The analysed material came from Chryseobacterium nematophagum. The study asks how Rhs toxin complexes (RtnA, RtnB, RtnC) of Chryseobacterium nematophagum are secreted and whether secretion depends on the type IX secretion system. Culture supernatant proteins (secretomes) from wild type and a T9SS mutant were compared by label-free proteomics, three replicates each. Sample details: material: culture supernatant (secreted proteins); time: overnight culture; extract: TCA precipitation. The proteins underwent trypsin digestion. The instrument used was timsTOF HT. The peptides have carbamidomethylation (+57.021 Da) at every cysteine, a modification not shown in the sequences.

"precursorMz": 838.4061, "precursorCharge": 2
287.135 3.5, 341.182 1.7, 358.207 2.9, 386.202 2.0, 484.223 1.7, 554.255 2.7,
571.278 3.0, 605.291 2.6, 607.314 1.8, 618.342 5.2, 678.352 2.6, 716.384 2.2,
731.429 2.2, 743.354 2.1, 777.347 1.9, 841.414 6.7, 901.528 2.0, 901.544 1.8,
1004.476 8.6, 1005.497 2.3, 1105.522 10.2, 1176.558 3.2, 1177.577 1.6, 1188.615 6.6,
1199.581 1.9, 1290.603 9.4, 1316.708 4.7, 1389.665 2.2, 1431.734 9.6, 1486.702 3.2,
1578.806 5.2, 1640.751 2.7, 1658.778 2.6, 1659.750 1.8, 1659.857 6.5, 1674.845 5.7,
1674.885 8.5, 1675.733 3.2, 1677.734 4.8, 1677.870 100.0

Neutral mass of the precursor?
Mass (neutral) 1674.798 Da, computed as (m/z − 1.00728) × 2.

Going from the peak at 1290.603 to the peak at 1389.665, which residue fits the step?
A difference of 99.062 is observed; it matches valine (V), residue mass 99.068.

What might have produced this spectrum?
ATNVNATYYALESMK (confident, 99%)

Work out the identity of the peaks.
y9	1105.52
y11	1290.60
y8	1004.48
y7	841.41
b3	287.14
y10	1176.56
y13-17	1486.70
b6	571.28
a4	358.21
b6-17	554.26
y6	678.35
y12	1389.67
y13-18^2	743.35
b4	386.20
y5	607.31

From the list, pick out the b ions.
b3, b4 and b6.